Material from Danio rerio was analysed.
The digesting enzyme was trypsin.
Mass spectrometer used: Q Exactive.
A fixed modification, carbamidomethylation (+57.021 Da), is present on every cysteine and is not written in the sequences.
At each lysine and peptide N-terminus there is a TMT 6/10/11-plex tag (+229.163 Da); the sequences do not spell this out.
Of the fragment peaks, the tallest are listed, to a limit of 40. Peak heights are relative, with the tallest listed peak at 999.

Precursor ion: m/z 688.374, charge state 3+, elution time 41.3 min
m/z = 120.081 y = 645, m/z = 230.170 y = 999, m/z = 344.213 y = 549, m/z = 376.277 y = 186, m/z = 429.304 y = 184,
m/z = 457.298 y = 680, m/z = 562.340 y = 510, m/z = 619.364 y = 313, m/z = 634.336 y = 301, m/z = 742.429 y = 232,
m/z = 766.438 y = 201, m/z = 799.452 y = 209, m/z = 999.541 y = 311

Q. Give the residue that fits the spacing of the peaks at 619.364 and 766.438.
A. Peak-to-peak difference 147.074; matches phenylalanine (F), residue mass 147.068.

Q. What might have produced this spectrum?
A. NIPTSGAEIGGAFGGEK
Certainty: 0.99
Alternative assignments: none

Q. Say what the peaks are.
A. y1 (376.277) | y3 (562.340) | y4 (619.364) | y5 (766.438) | b1 (344.213) | b2 (457.298) | b5 (742.429) | b6 (799.452) | b8 (999.541) | a2 (429.304) | immonium F (120.081) | tag ion (230.170)

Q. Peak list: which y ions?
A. y1, y3, y4 and y5.